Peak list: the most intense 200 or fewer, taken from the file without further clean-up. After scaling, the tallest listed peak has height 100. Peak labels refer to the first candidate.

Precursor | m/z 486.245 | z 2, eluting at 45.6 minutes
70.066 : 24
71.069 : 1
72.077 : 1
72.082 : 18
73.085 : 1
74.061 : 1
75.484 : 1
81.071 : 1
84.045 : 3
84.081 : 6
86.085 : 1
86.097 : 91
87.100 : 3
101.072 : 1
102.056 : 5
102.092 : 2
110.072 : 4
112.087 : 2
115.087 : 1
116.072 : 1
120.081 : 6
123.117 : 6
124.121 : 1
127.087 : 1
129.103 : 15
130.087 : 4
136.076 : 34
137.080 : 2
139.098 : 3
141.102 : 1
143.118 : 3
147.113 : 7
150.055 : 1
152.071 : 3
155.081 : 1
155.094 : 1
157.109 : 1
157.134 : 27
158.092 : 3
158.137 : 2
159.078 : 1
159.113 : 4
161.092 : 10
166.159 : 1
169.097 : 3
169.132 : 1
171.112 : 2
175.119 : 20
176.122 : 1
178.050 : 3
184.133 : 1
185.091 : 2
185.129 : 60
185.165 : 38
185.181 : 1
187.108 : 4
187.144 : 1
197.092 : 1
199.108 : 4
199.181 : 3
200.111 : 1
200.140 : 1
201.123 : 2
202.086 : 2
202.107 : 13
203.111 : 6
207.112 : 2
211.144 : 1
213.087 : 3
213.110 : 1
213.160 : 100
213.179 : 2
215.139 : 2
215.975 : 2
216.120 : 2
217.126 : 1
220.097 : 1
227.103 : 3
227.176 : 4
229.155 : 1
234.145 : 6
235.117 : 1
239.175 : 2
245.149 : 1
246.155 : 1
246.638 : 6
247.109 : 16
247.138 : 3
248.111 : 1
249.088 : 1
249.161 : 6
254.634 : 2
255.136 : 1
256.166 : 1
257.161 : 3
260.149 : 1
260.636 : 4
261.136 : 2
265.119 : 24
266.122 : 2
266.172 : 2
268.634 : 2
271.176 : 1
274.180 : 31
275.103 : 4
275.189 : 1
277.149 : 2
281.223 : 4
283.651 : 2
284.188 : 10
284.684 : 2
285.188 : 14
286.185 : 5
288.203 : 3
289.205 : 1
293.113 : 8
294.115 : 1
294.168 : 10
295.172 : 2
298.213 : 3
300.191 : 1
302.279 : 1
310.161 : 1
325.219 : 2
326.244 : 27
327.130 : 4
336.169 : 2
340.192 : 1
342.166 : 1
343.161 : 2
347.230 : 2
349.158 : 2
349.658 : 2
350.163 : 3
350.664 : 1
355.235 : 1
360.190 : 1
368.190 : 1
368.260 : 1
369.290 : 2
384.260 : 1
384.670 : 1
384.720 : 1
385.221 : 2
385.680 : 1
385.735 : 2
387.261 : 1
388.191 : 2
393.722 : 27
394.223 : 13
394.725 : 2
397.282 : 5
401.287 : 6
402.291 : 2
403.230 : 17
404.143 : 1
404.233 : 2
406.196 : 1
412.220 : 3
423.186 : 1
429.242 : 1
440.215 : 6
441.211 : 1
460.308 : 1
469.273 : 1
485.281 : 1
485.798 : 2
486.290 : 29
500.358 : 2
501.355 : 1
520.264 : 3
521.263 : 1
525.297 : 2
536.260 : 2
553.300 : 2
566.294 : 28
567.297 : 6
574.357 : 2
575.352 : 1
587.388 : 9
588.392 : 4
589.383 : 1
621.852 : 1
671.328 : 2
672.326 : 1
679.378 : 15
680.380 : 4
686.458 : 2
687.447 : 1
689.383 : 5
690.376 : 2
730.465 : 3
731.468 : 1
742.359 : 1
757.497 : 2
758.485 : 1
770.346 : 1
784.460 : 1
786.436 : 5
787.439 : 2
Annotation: 175.119 y1 +R; 403.230 y3 +EV; 566.294 y4 +Y; 283.651 y4^2+; 679.378 y5 +L; 340.192 y5^2+; 293.113 b2 +EY; 406.196 b3 +L; 157.109 y1-18; 158.092 y1-17; 257.161 y2-17; 385.221 y3-18; 275.103 b2-18; 388.191 b3-18; 102.056 a1; 265.119 a2; 440.215 YLY internal; 72.082 imm. V; 84.045 imm. E-18; 86.097 imm. L/I; 112.087 imm. R-17; 136.076 imm. Y; 73.085 imm. V iso1; 87.100 imm. L/I iso1; 137.080 imm. Y iso1; 176.122 y1 iso1; 266.122 a2 iso1; 294.115 b2 iso1; 404.233 y3 iso1; 567.297 y4 iso1; 680.380 y5 iso1
ID: EYLYEVR [highly likely, 90%]
Chemical formula: C45H66N10O14
Calculated monoisotopic mass: 970.4760 Da
Matched intensity: 29%
Backbone bonds with an ion: 4 of 6
Protein's organism: Ectocarpus siliculosus

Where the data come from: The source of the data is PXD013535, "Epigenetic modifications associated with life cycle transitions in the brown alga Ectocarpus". Taxonomy: Ectocarpus siliculosus. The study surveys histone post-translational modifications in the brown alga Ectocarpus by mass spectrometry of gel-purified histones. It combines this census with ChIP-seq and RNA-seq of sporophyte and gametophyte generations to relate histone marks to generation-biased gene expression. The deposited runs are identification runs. Conditions of this sample: strain: Ec32; material: histones from isolated nuclei; extract: acid-extracted histones, SDS-PAGE gel band, protease digest. Proteins were proteolysed with trypsin. Spectra were recorded on Q Exactive HF-X using HCD fragmentation.